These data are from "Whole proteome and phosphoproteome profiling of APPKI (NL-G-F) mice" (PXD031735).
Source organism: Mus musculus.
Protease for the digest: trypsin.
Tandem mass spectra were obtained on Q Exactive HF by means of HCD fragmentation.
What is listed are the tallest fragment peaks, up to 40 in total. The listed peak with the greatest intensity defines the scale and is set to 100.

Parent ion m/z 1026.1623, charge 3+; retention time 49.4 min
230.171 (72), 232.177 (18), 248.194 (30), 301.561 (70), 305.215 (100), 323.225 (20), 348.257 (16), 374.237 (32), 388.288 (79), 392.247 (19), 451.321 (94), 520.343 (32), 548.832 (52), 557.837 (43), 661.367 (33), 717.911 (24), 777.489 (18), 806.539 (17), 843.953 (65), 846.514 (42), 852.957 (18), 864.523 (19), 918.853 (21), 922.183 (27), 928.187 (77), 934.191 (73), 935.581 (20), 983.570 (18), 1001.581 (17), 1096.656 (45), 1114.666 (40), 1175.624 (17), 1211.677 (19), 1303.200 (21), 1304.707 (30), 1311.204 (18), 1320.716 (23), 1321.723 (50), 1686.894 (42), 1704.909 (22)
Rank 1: (+304.21)-S(+79.97)K(+304.21)EEQELHDIHS(+79.97)TRS(+79.97)K(+304.21) - likely, 70%; alternatively another sequence or form - long shot, 30%
Identified fragments: tag ion (305.215), y1 (451.321), y2-H3PO4 (520.343), b6-H3PO4^2 (661.367), b7-H3PO4^2 (717.911), y4-H3PO4 (777.489), b2-H3PO4 (806.539), b9-H3PO4^2 (843.953), b3-H3PO4 (935.581), b6-H3PO4 (1321.723), b9-H3PO4 (1686.894)